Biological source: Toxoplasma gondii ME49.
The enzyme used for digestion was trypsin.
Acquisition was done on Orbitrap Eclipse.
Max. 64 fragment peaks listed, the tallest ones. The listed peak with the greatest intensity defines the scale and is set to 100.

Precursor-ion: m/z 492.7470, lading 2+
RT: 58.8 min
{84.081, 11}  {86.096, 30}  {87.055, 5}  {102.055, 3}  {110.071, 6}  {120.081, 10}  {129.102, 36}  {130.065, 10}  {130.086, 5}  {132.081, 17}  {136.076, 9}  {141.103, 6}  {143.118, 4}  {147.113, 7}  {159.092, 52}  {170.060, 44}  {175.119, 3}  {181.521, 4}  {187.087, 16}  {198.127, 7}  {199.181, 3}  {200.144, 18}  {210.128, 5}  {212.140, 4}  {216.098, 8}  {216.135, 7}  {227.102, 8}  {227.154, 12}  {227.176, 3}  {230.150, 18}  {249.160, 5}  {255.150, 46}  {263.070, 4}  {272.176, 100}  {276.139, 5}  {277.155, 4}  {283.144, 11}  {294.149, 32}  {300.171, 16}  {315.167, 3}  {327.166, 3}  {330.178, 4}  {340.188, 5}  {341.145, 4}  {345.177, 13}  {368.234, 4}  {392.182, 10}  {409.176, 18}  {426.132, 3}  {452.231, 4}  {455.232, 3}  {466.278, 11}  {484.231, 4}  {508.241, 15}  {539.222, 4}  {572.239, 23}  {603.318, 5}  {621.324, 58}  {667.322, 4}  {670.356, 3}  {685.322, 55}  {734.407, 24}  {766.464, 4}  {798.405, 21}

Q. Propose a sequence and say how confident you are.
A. WILYDM(ox)K (99%)

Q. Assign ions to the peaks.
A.
mz,ion
84.081,imm K-NH3
86.096,imm L/I
129.102,y(1)-H2O
130.086,y(1)-NH3
136.076,imm Y
147.113,y(1)
159.092,imm W
199.181,int(IL-CO)
227.176,int(IL)
230.150,y(2)-CH4SO
249.160,int(LY-CO)
263.070,int(DM(ox))
272.176,a(2)
276.139,y(2)-H2O
277.155,int(LY)
294.149,y(2)
300.171,b(2)
345.177,y(3)-CH4SO
392.182,int(LYD)
409.176,y(3)
426.132,int(YDM(ox))
484.231,precursor-NH3^2+
508.241,y(4)-CH4SO
572.239,y(4)
621.324,y(5)-CH4SO
685.322,y(5)
734.407,y(6)-CH4SO
798.405,y(6)

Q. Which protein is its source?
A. threonine--tRNA ligase (TGME49_300260, S8EWL8), residues 197 to 203.